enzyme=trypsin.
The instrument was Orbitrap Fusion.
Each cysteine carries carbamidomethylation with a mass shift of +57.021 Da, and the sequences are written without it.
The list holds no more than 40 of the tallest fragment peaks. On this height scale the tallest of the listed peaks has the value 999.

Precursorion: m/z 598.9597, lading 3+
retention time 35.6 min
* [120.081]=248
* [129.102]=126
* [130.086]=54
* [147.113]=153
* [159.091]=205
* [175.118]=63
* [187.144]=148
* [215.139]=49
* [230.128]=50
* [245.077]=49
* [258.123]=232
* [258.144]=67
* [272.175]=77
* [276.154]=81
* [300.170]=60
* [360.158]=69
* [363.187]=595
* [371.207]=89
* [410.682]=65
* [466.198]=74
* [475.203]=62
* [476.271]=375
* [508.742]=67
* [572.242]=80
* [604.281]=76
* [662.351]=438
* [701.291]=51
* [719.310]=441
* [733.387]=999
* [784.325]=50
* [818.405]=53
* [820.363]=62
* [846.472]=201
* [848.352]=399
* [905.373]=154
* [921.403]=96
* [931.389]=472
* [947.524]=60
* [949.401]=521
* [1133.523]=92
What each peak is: 120.081 imm. F; 129.102 y1-H2O; 130.086 y1-NH3; 147.113 y1; 159.091 imm. W; 187.144 int TI-CO; 215.139 int TI; 230.128 y4-NH3++; 245.077 int DE; 258.123 b4-H2O++; 258.144 y2-H2O; 272.175 int WI-CO; 276.154 y2; 300.170 int WI; 360.158 b6++; 363.187 y3; 371.207 int IAW; 466.198 b8-H2O++; 475.203 b8++; 476.271 y4; 604.281 b5; 662.351 y5; 719.310 b6; 733.387 y6; 820.363 a7; 846.472 y7; 848.352 b7; 921.403 a8; 931.389 b8-H2O; 947.524 y8; 949.401 b8; 1133.523 b10
Plausible peptides:
1. FNRDADETIAWISEK: 0.99
Matched intensity: 92%
Bonds covered: 10 of 14